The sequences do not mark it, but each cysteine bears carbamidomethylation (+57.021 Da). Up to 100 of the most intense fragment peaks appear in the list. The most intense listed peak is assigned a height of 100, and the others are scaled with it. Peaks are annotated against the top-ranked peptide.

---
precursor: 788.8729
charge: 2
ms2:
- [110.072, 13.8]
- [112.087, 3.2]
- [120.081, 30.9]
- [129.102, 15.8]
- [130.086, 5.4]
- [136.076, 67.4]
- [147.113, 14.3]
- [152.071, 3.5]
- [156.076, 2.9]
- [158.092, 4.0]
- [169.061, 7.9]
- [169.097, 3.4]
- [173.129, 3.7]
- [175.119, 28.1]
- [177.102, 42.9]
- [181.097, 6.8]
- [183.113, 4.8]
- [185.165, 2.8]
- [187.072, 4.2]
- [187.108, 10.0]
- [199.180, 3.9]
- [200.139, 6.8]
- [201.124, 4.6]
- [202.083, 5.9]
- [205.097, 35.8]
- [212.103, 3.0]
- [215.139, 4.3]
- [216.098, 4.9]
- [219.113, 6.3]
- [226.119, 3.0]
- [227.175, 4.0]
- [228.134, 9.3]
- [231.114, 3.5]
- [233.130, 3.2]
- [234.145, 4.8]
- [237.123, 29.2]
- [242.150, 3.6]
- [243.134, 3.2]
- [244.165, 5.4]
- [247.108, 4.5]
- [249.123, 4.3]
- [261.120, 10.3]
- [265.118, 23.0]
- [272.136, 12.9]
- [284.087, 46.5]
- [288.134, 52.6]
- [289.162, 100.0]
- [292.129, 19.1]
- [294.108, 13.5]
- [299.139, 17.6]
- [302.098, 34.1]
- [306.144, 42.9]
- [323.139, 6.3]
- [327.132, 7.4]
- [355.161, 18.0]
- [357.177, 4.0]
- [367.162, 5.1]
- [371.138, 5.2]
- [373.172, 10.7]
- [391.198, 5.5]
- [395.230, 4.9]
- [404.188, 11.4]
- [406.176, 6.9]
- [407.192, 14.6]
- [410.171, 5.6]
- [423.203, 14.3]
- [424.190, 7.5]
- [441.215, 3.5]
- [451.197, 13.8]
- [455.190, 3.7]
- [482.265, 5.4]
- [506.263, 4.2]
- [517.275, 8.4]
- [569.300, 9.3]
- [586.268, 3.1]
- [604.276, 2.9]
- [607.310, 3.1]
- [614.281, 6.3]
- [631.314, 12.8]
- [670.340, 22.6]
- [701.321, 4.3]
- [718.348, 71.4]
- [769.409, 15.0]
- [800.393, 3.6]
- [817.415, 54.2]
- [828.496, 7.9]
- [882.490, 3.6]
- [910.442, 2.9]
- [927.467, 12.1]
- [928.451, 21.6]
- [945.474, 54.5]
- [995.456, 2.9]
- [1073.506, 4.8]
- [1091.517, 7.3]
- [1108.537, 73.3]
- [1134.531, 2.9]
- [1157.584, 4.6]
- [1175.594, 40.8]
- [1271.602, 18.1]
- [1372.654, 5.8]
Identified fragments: 112.087 [imm(R-NH3)] | 120.081 [imm(F)] | 136.076 [imm(Y)] | 158.092 [y1-NH3] | 169.097 [int(VS-H2O)] | 175.119 [y1] | 177.102 [a2] | 187.108 [int(VS)] | 200.139 [int(QV-CO)] | 202.083 [int(SN)] | 205.097 [b2] | 228.134 [int(QV)] | 231.114 [int(FT-H2O)] | 237.123 [int(TY-CO)] | 247.108 [int(TY-H2O)] | 249.123 [int(FT)] | 265.118 [int(TY)] | 272.136 [y2-NH3] | 288.134 [b3-H2O] | 289.162 [y2] | 292.129 [int(YQ)] | 299.139 [int(YY-CO)] | 306.144 [b3] | 327.132 [int(YY)] | 391.198 [int(YQV)] | 404.188 [y3] | 451.197 [b4-H2O] | 455.190 [int(YYQ)] | 517.275 [y4] | 631.314 [y5] | 701.321 [y6-NH3] | 718.348 [y6] | 800.393 [y7-NH3] | 817.415 [y7] | 927.467 [y8-H2O] | 928.451 [y8-NH3] | 945.474 [y8] | 1091.517 [y9-NH3] | 1108.537 [y9] | 1271.602 [y10] | 1372.654 [y11]
Peptide: GFTYYQVSNLDNR
Certainty: 99%
Chemical formula: C70H101N19O23
Error: -0.3 ppm
Matched intensity: 66%
Cleavages seen: 11 of 12
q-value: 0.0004
Stretches of unproven order: G1-F2

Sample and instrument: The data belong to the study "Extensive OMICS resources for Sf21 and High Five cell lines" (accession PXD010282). The study covers Spodoptera frugiperda and Trichoplusia ni. Sample details: strain: Sf21; material: cells; extract: tryptic peptides, high pH reversed-phase prefractionated; method: MaxQuant Andromeda peak list, HCD FTMS. The digest was prepared with trypsin. Charge deconvolution was applied to those fragments whose charge was readable.